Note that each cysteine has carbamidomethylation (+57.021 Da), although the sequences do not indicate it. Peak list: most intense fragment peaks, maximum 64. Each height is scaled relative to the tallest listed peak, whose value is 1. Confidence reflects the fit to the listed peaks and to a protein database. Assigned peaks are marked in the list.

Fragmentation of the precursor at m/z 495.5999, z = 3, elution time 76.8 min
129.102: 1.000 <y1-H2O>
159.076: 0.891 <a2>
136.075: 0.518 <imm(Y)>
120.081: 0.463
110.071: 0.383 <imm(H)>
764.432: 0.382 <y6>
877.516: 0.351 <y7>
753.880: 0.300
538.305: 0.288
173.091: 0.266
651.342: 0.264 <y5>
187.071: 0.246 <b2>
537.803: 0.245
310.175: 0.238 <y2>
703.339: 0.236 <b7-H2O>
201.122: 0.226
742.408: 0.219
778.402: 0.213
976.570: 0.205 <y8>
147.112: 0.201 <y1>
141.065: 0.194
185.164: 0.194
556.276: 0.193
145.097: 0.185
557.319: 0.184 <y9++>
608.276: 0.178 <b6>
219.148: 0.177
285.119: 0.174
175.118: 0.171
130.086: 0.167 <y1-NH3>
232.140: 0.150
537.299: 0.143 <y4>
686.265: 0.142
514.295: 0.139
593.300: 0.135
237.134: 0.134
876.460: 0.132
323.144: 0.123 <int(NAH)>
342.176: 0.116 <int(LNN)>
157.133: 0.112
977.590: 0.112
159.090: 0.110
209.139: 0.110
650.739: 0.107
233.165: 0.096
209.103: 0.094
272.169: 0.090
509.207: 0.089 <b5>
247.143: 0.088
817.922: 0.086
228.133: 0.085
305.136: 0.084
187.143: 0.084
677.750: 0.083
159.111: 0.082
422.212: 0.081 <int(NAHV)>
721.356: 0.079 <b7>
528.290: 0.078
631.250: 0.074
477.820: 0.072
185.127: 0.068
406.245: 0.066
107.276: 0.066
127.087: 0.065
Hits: {"DANAHVILNNLYK": 0.99}
Modifications: none
Calculated monoisotopic mass: 1483.7783 Da
Mass error: -0.3 ppm
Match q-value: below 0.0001

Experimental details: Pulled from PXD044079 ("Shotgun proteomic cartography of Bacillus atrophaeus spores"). The specimen is from Bacillus atrophaeus ATCC 9372. Experimental condition: strain: ATCC 9372; material: spores; extract: SDS-PAGE single band, trypsin digest. Digestion enzyme: trypsin. Analysis was carried out on Q Exactive HF.